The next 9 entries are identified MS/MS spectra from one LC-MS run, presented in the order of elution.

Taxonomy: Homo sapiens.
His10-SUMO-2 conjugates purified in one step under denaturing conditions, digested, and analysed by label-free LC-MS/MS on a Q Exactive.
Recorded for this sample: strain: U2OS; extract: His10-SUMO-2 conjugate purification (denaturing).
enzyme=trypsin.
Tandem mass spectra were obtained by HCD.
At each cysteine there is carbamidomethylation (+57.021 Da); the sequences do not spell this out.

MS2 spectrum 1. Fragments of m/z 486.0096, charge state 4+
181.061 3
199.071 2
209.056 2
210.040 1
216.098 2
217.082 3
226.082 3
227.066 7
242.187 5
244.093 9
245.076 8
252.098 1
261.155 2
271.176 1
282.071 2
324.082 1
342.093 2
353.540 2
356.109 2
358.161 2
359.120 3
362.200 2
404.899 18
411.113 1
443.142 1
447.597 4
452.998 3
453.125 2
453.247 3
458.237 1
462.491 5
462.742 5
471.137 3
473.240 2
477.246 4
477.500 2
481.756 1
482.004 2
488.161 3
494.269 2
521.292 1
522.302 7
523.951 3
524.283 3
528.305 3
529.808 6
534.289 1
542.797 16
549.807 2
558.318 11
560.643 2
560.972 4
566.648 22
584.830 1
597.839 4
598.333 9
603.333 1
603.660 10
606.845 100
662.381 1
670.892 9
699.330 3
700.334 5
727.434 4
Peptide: DQDELKPGPTNRSRVTK (0.90)
Modifications: none
Elemental formula: C80H137N27O29
Intensity explained: 69%
Measured neutral mass: 1940.009 Da
Fragment matches:
m/z 606.845: y11++
m/z 566.648: y15+++
m/z 404.899: y11+++
m/z 558.318: y10++
m/z 598.333: y11-NH3++
m/z 244.093: b2+
m/z 670.892: y12++
m/z 245.076: int(DE)
m/z 227.066: b2-NH3+
m/z 529.808: y9++
m/z 242.187: int(LK)
m/z 727.434: y13++
m/z 597.839: y11-H2O++
m/z 447.597: y12+++
m/z 217.082: int(DE-CO)
m/z 226.082: b2-H2O+
m/z 471.137: b4-NH3+
m/z 359.120: b3+
m/z 528.305: y14+++
m/z 488.161: b4+
m/z 342.093: b3-NH3+
m/z 482.004: precursor-NH3++++ isotope
m/z 549.807: y10-NH3++
m/z 358.161: int(DEL)
m/z 353.540: y9+++
m/z 216.098: a2+
m/z 481.756: precursor-NH3++++
m/z 521.292: y9-NH3++
m/z 662.381: y12-NH3++

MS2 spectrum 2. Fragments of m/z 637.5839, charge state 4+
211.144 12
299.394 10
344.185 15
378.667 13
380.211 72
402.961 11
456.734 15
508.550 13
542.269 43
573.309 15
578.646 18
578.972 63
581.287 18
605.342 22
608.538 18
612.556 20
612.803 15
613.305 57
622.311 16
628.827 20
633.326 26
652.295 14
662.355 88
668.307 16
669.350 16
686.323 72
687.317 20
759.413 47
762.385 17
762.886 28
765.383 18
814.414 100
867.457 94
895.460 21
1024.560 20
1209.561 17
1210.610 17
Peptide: GNRVDGSKPIWKYETGPGGTSRGK (0.90)
Modifications: none
Elemental formula: C110H175N35O35
Intensity explained: 65%
Measured neutral mass: 2546.306 Da
Fragment matches:
m/z 814.414: b8+
m/z 867.457: y16++
m/z 662.355: y7+
m/z 380.211: y8++
m/z 686.323: b7+
m/z 759.413: y8+
m/z 542.269: b5+
m/z 762.886: y14++ isotope
m/z 633.326: precursor-NH3++++
m/z 605.342: y6+
m/z 1024.560: b10+
m/z 578.646: y16+++
m/z 581.287: b6-H2O+
m/z 762.385: y14++
m/z 1210.610: b11+
m/z 668.307: b7-H2O+
m/z 669.350: y13++
m/z 211.144: int(PI)

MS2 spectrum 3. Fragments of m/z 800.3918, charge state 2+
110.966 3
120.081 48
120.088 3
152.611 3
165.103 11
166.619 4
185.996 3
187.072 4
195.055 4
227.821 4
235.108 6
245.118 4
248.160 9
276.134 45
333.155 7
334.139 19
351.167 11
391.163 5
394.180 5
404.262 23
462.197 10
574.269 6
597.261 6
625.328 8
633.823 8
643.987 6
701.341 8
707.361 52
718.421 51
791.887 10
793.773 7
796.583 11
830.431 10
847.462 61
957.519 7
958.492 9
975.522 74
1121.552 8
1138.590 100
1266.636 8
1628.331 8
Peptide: ADFQYQESNLRTK (0.99)
Modifications: none
Elemental formula: C69H106N20O24
Intensity explained: 80%
Measured neutral mass: 1598.769 Da
Fragment matches:
m/z 1138.590: y9+
m/z 975.522: y8+
m/z 847.462: y7+
m/z 707.361: y11++
m/z 718.421: y6+
m/z 120.081: F immonium
m/z 276.134: int(FQ)
m/z 404.262: y3+
m/z 334.139: b3+
m/z 462.197: b4+
m/z 830.431: y7-NH3+
m/z 958.492: y8-NH3+
m/z 248.160: y2+
m/z 1266.636: y10+
m/z 633.823: y10++
m/z 1121.552: y9-NH3+
m/z 957.519: y8-H2O+
m/z 391.163: int(DFQ)
m/z 187.072: b2+

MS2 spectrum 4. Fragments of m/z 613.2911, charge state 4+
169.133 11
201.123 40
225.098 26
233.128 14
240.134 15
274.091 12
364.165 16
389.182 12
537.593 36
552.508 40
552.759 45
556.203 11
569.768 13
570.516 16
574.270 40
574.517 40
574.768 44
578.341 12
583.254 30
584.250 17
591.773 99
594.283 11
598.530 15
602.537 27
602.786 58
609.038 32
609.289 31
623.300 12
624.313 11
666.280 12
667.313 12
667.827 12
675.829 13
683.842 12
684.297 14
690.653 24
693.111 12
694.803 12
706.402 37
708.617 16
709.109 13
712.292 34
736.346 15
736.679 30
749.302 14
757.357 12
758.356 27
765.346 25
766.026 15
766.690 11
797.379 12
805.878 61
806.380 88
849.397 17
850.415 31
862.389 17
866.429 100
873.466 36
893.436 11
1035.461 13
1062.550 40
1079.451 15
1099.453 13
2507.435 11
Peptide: (carb)-LSHSDEKPYQCPVCQQRFK (0.99)
Modifications: carbamylation on the N-terminus
Elemental formula: C104H160N32O33S2
Intensity explained: 57%
Measured neutral mass: 2449.135 Da
Fragment matches:
m/z 866.429: y6+
m/z 806.380: y12++ isotope
m/z 805.878: y12++
m/z 552.759: y17++++ isotope
m/z 574.768: y18++++ 2nd isotope
m/z 552.508: y17++++
m/z 574.517: y18++++ isotope
m/z 1062.550: y8+
m/z 574.270: y18++++
m/z 706.402: y5+
m/z 537.593: y12+++
m/z 712.292: b6+
m/z 609.038: precursor-NH3++++
m/z 609.289: precursor-NH3++++ isotope
m/z 583.254: b5+
m/z 736.679: y17+++ isotope
m/z 765.346: y18+++
m/z 690.653: y16+++
m/z 849.397: y6-NH3+
m/z 736.346: y17+++
m/z 684.297: a6+
m/z 675.829: y10++
m/z 1035.461: y16++
m/z 757.357: y11++
m/z 389.182: int(PYQ)
m/z 623.300: y14+++
m/z 578.341: y4+
m/z 694.803: b11++
m/z 797.379: y12-NH3++
m/z 667.313: y10-NH3++

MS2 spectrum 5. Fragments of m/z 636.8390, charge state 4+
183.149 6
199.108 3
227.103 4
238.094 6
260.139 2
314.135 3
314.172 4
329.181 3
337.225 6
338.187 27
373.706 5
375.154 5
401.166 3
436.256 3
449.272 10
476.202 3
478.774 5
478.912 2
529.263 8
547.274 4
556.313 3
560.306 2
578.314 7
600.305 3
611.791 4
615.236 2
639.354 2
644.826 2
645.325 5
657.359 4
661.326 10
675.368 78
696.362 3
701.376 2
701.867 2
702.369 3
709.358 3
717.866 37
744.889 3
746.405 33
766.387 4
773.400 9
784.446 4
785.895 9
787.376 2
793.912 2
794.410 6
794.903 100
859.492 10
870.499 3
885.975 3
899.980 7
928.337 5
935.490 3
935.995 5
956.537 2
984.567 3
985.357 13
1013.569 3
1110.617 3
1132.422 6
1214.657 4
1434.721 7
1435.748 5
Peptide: (carb)-GHHTETVFNRVLPGPIAPESSKK (0.99)
Modifications: carbamylation on the N-terminus
Elemental formula: C112H178N34O34
Intensity explained: 80%
Measured neutral mass: 2543.327 Da
Fragment matches:
m/z 794.903: b14++
m/z 675.368: y6+
m/z 717.866: b12++
m/z 746.405: y7+
m/z 338.187: y6++
m/z 449.272: y4+
m/z 859.492: y8+
m/z 661.326: b11++
m/z 785.895: b14-H2O++
m/z 529.263: int(PESSK)
m/z 578.314: y5+
m/z 899.980: b16++
m/z 1434.721: b12+
m/z 238.094: b2+
m/z 375.154: b3+
m/z 935.995: b17++ isotope
m/z 478.774: y9++
m/z 373.706: y7++
m/z 611.791: b10++
m/z 227.103: int(PE)
m/z 657.359: y6-H2O+
m/z 766.387: b13++
m/z 1013.569: y10+
m/z 476.202: b4+
m/z 935.490: b17++
m/z 709.358: b12-NH3++
m/z 314.135: int(PES)
m/z 436.256: int(PGPIA)
m/z 1110.617: y11+
m/z 401.166: int(PESS)
m/z 199.108: int(PE-CO)
m/z 329.181: y6-H2O++
m/z 870.499: y16++
m/z 560.306: y5-H2O+
m/z 956.537: y9+
m/z 478.912: b12+++

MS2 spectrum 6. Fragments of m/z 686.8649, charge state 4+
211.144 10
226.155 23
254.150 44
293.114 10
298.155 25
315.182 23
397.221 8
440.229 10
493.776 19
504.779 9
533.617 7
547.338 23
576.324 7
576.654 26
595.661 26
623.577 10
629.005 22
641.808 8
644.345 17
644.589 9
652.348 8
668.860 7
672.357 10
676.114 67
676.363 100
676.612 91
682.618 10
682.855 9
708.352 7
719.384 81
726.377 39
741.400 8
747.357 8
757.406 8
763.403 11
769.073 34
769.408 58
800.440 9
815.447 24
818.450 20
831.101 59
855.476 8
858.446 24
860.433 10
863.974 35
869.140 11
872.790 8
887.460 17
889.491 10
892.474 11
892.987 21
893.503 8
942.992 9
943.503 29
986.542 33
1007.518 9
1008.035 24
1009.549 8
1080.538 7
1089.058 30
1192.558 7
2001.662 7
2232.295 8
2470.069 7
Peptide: (carb)-PIWKYETGPGGTSRGKPAVGDMLRK (0.99)
Modifications: carbamylation on the N-terminus
Elemental formula: C121H194N36O35S
Intensity explained: 51%
Measured neutral mass: 2743.430 Da
Fragment matches:
m/z 719.384: y6+
m/z 831.101: y23+++
m/z 769.408: y22+++ isotope
m/z 254.150: b2+
m/z 726.377: y21+++
m/z 863.974: y17++
m/z 769.073: y22+++
m/z 986.542: y9+
m/z 1089.058: y21++
m/z 815.447: y16++
m/z 547.338: y4+
m/z 226.155: a2+
m/z 315.182: int(WK)
m/z 629.005: y19+++
m/z 818.450: y7+
m/z 493.776: y9++
m/z 644.345: y5-H2O+
m/z 892.474: y18++
m/z 623.577: y23++++
m/z 860.433: b6+
m/z 440.229: b3+
m/z 293.114: int(YE)
m/z 889.491: y8+
m/z 1007.518: y20++
m/z 942.992: y19++
m/z 800.440: y7-H2O+
m/z 1080.538: y21-NH3++
m/z 576.324: y17+++

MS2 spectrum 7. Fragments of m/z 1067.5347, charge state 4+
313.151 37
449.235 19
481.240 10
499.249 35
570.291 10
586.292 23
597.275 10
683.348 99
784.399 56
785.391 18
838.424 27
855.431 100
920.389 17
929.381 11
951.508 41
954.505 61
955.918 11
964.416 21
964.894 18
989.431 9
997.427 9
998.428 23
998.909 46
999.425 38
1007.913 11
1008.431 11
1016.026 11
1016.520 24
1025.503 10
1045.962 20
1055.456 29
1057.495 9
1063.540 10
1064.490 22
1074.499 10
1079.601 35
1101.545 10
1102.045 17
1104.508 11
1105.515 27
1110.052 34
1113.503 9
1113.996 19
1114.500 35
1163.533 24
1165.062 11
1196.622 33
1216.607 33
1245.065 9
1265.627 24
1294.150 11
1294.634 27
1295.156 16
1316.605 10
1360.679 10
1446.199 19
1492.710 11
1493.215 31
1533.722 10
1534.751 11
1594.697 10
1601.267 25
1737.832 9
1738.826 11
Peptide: NYYRIQLKPEQFSSYLTSPDVGFSSYELVATPHNTSK (0.90)
Modifications: none
Elemental formula: C194H288N48O61
Intensity explained: 46%
Measured neutral mass: 4266.110 Da
Fragment matches:
m/z 855.431: y8+
m/z 683.348: y6+
m/z 954.505: y9+
m/z 784.399: y7+
m/z 951.508: b7+
m/z 1079.601: b8+
m/z 1110.052: b18++
m/z 1196.622: y11+
m/z 838.424: b6+
m/z 1016.520: b16++ isotope
m/z 1265.627: b21++
m/z 586.292: y5+
m/z 449.235: y4+
m/z 1446.199: b25-NH3++
m/z 1102.045: b18-NH3++ isotope
m/z 1016.026: b16++
m/z 1294.150: b22++
m/z 1738.826: y16+ isotope
m/z 597.275: b4+
m/z 1101.545: b18-NH3++
m/z 1737.832: y16+

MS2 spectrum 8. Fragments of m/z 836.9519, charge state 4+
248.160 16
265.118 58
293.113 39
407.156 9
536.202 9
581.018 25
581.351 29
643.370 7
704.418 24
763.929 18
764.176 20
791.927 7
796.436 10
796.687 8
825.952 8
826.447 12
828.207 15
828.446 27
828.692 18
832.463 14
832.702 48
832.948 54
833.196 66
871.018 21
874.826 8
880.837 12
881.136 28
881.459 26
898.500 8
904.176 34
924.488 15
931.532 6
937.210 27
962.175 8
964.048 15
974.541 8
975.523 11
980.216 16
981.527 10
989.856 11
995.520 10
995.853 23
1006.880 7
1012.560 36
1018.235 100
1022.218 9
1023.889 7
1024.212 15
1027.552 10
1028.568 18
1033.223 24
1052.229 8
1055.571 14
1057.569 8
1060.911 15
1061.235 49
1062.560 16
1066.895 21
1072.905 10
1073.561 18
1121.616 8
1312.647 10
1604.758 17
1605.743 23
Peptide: YENEVALRQSVEADINGLRRVLDELTLTK (0.90)
Modifications: none
Elemental formula: C144H242N42O49
Intensity explained: 66%
Measured neutral mass: 3343.778 Da
Fragment matches:
m/z 1018.235: y27+++
m/z 833.196: precursor-NH3++++ 2nd isotope
m/z 265.118: a2+
m/z 832.948: precursor-NH3++++ isotope
m/z 1061.235: y28+++
m/z 832.702: precursor-NH3++++
m/z 293.113: b2+
m/z 904.176: y24+++
m/z 581.351: y15+++ isotope
m/z 881.136: b23+++
m/z 937.210: y25+++
m/z 581.018: y15+++
m/z 704.418: y6+
m/z 1033.223: b27+++
m/z 995.853: b26+++ isotope
m/z 871.018: y15++
m/z 1066.895: b28+++
m/z 764.176: y27++++ isotope
m/z 1028.568: y18++
m/z 763.929: y27++++
m/z 1604.758: b14+
m/z 980.216: y26+++
m/z 248.160: y2+
m/z 964.048: y17++
m/z 832.463: precursor-H2O++++
m/z 995.520: b26+++
m/z 407.156: b3+
m/z 536.202: b4+
m/z 1121.616: y20++

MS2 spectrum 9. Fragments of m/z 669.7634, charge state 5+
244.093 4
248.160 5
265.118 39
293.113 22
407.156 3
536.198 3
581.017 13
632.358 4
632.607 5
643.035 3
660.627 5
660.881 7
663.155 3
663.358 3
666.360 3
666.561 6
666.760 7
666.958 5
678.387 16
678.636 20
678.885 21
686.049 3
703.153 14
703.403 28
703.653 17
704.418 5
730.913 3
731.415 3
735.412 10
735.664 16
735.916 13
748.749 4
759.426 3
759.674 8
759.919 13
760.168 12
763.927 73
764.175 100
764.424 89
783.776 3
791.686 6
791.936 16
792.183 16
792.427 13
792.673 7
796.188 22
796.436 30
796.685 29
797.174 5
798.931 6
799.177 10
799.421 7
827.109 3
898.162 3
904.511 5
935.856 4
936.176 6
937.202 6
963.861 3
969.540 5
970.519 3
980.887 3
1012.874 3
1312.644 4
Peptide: YENEVALRQSVEADINGLRRVLDELTLTK (0.90)
Modifications: none
Elemental formula: C144H242N42O49
Intensity explained: 15%
Measured neutral mass: 3343.781 Da
Fragment matches:
m/z 265.118: a2+
m/z 293.113: b2+
m/z 581.017: y15+++
m/z 666.760: precursor-NH3^5 2nd isotope
m/z 666.561: precursor-NH3^5 isotope
m/z 937.202: y25+++
m/z 666.958: precursor-NH3^5 3rd isotope
m/z 248.160: y2+
m/z 704.418: y6+
m/z 686.049: y18+++
m/z 666.360: precursor-NH3^5
m/z 536.198: b4+
m/z 407.156: b3+
m/z 643.035: y17+++